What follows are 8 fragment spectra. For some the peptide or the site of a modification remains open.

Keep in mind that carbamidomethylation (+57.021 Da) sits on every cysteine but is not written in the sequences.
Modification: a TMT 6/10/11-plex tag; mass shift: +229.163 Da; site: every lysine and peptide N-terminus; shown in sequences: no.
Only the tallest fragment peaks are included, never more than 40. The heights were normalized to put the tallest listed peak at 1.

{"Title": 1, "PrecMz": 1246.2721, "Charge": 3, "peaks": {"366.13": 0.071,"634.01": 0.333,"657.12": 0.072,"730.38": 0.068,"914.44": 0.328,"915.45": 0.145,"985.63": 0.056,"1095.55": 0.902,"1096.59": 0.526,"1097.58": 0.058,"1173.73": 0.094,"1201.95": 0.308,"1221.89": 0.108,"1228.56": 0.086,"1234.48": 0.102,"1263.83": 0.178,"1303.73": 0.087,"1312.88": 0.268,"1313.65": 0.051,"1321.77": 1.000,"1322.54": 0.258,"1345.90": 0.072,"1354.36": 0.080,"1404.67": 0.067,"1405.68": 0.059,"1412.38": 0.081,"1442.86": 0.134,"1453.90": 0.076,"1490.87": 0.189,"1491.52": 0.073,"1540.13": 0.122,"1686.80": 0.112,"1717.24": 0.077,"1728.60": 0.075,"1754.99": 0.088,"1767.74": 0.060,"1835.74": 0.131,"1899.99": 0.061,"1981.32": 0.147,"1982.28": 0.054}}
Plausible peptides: unidentified

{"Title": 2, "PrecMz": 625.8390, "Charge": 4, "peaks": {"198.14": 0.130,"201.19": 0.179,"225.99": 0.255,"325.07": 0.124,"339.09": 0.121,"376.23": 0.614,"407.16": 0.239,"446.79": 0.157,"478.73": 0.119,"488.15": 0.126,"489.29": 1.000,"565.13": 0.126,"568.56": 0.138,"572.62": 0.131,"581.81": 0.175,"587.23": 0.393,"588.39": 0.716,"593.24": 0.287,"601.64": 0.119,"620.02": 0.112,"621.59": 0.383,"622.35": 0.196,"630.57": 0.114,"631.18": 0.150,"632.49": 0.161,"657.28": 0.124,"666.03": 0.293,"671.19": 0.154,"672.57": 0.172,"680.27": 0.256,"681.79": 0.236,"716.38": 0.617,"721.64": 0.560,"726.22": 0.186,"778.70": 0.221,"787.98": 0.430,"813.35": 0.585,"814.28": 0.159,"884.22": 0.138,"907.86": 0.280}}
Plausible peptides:
#1 RYSAWAES[+79.9663]VTNLPQVIK: low, 60%
#2 RYS[+79.9663]AWAESVTNLPQVIK: very low, 35%
Too few site-determining ions to place the modification firmly.
Peak annotations (top candidate):
  376.23 y1
  489.29 y2
  581.81 b8-98^2
  588.39 y3
  601.64 precursor-98^4
  621.59 precursor-18^4
  631.18 b8^2 or b9-98^2
  680.27 b9^2
  681.79 b10-98^2
  716.38 y4
  787.98 b11^2
  813.35 y5
  814.28 y5+i
  907.86 b14-98^2

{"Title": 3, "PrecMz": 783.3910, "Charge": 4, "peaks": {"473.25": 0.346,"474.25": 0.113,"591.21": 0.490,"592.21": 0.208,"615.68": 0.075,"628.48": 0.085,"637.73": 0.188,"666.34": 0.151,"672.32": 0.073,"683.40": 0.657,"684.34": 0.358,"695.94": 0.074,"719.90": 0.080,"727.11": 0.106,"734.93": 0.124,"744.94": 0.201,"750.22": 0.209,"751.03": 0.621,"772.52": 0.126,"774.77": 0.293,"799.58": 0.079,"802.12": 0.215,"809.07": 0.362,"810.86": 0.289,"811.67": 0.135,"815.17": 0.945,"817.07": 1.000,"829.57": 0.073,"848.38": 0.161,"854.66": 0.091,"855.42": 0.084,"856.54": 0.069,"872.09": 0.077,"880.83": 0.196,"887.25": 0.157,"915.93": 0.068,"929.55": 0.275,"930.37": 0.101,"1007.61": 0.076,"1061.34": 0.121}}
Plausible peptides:
#1 EYS[+79.9663]PPYAPSHQQYPPSHATPLPK: high, 90%
#2 EYSPPYAPS[+79.9663]HQQYPPSHATPLPK: very low, 5%
Too few site-determining ions to place the modification firmly.
Precursor error: -0.6 ppm | Residues the ladder does not order: E1-S3, P8-S9, Q11-Y13, P14-T19, P20-L21, P22-K23
Peak annotations (top candidate):
  473.25 y2
  474.25 y2+i
  591.21 b3-98
  592.21 b3-98+i
  683.40 y4
  684.34 y4+i
  695.94 y17^3
  719.90 b10^2
  734.93 b11-98^2
  750.22 y18^3
  815.17 y20^3
  817.07 b19^3
  915.93 y14^2
  929.55 b13^2
  1007.61 y16^2

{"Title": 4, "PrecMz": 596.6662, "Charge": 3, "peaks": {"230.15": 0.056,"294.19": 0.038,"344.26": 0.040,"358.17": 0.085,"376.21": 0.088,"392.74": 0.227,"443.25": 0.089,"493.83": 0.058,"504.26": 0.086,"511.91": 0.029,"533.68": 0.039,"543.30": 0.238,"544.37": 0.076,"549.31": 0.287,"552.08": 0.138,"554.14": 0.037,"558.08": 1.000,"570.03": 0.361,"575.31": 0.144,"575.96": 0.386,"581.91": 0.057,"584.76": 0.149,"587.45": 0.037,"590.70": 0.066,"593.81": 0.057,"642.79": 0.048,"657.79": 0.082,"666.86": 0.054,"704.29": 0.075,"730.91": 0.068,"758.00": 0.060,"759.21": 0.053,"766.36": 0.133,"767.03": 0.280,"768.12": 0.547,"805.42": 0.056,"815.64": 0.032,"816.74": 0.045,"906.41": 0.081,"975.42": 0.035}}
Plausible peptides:
#1 KQS[+79.9663]TTEAQK: very high, 99%
Precursor error: -1.7 ppm | Residues the ladder does not order: Q2-S3
Peak annotations:
  294.19 b1^2
  358.17 y1-18 or b2^2
  376.21 y1
  392.74 b3-98^2
  443.25 b4-98^2
  493.83 b5-98^2
  504.26 y2
  533.68 b5-18^2
  558.08 b6-98^2
  575.31 y3
  587.45 b1
  590.70 precursor-18^3
  593.81 b7-98^2
  642.79 b7^2
  657.79 b8-98^2
  704.29 y4
  805.42 y5
  906.41 y6
  975.42 y7-98

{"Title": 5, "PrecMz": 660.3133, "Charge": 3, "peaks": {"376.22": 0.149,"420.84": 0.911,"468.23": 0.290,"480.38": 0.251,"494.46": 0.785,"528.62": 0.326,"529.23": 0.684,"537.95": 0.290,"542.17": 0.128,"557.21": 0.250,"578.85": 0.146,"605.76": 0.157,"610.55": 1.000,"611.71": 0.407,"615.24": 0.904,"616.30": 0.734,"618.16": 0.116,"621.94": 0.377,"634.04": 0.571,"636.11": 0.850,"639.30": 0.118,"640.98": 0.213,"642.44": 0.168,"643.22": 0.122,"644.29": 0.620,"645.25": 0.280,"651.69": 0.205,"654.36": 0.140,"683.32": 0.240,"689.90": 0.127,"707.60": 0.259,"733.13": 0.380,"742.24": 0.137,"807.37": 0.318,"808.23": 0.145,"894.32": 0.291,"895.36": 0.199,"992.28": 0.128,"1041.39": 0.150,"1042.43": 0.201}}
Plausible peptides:
#1 THFPQFSYSAS[+79.9663]IRE: high, 90%
#2 THFPQFSYS[+79.9663]ASIRE: very low, 5%
Too few site-determining ions to place the modification firmly.
Precursor error: -0.4 ppm | Residues the ladder does not order: T1-H2, P4-Q5, S9-E14
Peak annotations (top candidate):
  420.84 b5^2
  468.23 b2
  494.46 b6^2
  537.95 b7^2
  557.21 y5-98
  610.55 b8-18^2
  615.24 b3
  634.04 y11-98^2 or y10^2
  644.29 y6-98
  645.25 y6-98+i
  707.60 y12-98^2
  733.13 b11-98^2
  742.24 y6
  992.28 y8

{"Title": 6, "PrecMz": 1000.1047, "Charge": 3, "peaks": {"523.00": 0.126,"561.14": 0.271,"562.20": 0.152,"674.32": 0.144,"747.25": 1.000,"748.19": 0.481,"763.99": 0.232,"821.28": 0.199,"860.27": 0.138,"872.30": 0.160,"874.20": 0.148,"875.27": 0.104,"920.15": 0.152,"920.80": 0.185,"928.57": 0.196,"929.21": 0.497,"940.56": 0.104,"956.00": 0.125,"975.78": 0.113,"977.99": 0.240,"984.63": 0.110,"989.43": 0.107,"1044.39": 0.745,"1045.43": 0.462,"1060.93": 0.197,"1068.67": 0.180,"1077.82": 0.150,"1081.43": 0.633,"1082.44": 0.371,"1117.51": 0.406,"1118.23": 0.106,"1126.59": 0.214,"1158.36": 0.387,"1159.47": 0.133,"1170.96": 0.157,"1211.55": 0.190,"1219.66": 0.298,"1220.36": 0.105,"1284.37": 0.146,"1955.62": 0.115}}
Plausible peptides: no peptide assigned

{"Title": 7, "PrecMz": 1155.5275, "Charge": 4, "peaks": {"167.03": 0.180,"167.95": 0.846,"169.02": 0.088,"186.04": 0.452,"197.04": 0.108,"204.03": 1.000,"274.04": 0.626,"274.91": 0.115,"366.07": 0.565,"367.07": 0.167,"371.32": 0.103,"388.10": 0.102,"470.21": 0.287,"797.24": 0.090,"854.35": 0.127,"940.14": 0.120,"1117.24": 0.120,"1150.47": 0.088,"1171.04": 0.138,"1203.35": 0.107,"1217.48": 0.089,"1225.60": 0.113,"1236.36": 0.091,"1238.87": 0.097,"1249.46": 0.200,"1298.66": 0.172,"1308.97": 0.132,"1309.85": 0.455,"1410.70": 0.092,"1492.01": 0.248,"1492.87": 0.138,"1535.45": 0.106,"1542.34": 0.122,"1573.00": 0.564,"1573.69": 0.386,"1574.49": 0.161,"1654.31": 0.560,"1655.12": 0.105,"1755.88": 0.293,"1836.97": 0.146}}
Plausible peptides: none found

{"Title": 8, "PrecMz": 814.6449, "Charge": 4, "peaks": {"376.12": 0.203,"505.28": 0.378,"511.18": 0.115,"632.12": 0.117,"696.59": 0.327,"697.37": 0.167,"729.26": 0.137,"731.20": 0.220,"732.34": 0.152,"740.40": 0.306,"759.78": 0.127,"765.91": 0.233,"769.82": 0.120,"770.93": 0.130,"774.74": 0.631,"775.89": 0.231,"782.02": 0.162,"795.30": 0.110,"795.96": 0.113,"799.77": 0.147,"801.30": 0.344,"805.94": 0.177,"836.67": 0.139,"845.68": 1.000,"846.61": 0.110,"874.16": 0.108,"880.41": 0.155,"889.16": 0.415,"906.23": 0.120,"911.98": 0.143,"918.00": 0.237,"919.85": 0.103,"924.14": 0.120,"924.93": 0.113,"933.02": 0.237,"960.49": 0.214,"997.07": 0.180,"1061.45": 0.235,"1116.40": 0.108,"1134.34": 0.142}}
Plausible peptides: none found

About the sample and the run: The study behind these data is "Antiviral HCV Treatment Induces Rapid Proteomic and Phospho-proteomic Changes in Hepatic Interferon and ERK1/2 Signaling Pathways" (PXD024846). Sampled organism(s): Homo sapiens. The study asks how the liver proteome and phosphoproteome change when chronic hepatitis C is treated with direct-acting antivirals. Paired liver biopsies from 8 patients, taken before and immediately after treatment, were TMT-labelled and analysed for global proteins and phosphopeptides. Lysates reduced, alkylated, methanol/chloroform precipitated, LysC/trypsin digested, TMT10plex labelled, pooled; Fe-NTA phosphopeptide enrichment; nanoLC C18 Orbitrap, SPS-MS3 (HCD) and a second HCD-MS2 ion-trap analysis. Instrument used: Orbitrap Fusion. Expect fragment mass errors of up to 0.5 m/z.